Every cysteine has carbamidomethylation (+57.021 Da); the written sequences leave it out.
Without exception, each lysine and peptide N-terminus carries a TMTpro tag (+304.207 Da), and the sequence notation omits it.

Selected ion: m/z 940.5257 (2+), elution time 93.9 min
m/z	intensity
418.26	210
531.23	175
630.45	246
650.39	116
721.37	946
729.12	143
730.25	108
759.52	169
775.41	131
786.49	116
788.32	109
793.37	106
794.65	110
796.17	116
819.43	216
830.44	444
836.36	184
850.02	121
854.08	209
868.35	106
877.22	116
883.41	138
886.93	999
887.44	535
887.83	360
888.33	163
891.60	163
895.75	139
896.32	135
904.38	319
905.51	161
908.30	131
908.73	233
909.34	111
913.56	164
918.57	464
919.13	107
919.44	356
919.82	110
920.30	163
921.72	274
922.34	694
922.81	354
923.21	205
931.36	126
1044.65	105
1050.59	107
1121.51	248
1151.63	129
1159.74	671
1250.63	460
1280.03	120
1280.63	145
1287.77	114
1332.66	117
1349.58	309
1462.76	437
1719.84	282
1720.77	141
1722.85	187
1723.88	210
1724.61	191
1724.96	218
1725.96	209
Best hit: LLVEAITDAGYTPGR (98%)
Modified residues: only the fixed ones
Formula: C78[13C]7H139N19[15N]2O26
Calculated mass: 1879.0376 Da
Precursor mass error: -0.4 ppm
Cleavages seen: 9 of 14
Source protein: Enolase (eno, A0A291QCA6)
Species: Streptomyces formicae
Neutral mass: 1879.037 Da
Residues the ladder does not order: I6-T7, Y11-R15
What each peak is: [(418.26, "b1"), (531.23, "b2"), (630.45, "b3"), (650.39, "y6"), (721.37, "y7"), (759.52, "b4"), (830.44, "b5"), (836.36, "y8"), (931.36, "parent-18(2+)"), (1044.65, "b7"), (1050.59, "y10"), (1121.51, "y11"), (1159.74, "b8"), (1250.63, "y12"), (1287.77, "b10"), (1332.66, "y13-17"), (1349.58, "y13"), (1462.76, "y14")]

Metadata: Sample organism: Streptomyces formicae. Conditions of this sample: material: whole-cell biomass; medium: SFM agar; time: 5 days growth. The protease here was trypsin. Mass spectrometer Orbitrap Eclipse, fragmentation CID. MS2 resolution: low (0.5 m/z tolerance).